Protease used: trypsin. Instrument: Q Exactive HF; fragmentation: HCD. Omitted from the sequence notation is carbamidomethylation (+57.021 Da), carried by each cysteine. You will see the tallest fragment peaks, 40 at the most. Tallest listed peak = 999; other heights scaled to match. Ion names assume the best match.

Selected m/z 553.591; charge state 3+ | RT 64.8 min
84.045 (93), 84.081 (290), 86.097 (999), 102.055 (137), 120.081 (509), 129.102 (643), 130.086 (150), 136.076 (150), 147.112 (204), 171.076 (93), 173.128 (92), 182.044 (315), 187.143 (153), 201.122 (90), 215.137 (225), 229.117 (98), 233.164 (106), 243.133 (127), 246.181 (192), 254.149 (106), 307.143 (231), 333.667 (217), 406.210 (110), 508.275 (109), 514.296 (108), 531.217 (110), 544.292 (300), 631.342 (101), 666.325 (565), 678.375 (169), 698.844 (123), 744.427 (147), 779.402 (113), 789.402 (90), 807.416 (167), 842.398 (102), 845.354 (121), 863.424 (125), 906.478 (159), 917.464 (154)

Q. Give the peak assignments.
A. 147.112 y1 +K; 307.143 y2 +C; 406.210 y3 +V; 666.325 y5 +PY; 333.667 y5++; 779.402 y6 +L; 698.844 y11++; 129.102 y1-H2O; 130.086 y1-NH3; 84.045 Imm-E-H2O; 84.081 Imm-K-NH3; 86.097 Imm-L/I; 102.055 Imm-E; 136.076 Imm-Y

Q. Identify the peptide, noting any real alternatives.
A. DM(+15.99)TCEVKLPYVCK [confident, 99%]

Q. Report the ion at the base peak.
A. m/z 86.097 = Imm-L/I; the immonium ion of leucine or isoleucine.